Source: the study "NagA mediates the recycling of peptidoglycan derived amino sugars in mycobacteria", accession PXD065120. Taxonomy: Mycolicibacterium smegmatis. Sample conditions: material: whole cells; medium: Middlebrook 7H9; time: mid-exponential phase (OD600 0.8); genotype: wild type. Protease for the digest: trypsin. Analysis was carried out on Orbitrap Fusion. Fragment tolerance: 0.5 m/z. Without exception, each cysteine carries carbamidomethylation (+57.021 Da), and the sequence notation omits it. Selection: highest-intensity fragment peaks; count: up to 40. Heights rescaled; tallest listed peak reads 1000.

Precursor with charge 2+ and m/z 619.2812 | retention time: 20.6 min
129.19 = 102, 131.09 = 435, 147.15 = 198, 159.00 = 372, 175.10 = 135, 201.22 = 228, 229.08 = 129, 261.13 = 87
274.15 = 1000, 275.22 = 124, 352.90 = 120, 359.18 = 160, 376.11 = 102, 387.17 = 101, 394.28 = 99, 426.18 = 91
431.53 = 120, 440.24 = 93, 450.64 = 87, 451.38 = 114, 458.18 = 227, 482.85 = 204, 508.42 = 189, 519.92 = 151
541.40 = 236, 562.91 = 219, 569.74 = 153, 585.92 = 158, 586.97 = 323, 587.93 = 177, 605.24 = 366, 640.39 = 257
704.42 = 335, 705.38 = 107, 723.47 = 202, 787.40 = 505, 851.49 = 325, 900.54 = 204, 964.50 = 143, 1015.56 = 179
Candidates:
#1 SADLM[Oxidation]VM[Oxidation]SSHK, 99%
Modifications: oxidation on M5 and oxidation on M7; Elemental formula: C49H84N14O19S2; Calculated monoisotopic mass: 1236.5479 Da; Share of listed intensity explained: 51%; Bonds covered: 7 of 10; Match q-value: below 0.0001; Protein match: NifS-like class-V aminotransferase, probable cysteine desulfurase (MSMEI_1207, I7FFP2); Protein positions: 190-200
Peak annotations: y1 (147.15) | y4 (458.18) | y5 (605.24) | y6 (704.42) | y6++ (352.90) | y7 (851.49) | y7++ (426.18) | y8 (964.50) | y8++ (482.85) | b2 (159.00) | b3 (274.15) | b4 (387.17) | y1-H2O (129.19) | y4-H2O (440.24) | a2 (131.09) | a4 (359.18) | y6 isotope (705.38)